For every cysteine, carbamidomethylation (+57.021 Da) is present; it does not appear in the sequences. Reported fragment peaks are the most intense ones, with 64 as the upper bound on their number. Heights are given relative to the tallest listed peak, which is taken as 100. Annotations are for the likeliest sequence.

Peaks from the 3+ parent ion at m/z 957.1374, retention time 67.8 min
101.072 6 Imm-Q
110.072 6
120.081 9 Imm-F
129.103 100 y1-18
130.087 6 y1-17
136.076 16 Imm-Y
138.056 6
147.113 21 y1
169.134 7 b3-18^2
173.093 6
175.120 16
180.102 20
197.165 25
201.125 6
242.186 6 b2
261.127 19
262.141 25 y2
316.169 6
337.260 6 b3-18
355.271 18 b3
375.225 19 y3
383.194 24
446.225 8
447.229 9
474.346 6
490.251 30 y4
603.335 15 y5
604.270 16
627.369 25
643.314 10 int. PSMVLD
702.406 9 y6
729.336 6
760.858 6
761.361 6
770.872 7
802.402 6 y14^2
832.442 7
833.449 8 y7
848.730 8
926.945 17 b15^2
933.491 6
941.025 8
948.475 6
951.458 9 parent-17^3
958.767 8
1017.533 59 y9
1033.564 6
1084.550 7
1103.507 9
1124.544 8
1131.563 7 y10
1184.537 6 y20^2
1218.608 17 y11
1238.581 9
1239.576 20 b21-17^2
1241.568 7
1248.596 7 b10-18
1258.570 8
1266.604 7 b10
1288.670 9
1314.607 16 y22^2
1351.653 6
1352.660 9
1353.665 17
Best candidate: KILFYNDEQDKEQSNPSMVLDIDK
Confidence in the match: 99%
Also possible: none
Modifications: none
Theoretical neutral mass: 2868.3851 Da
Precursor error: +1.8 ppm
Explained intensity: 57%

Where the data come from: The sample originates from Homo sapiens. The sample: material: kidney tissue; method: LC-MS/MS, Q Exactive HF. The digesting enzyme was trypsin. The fragments were produced by HCD.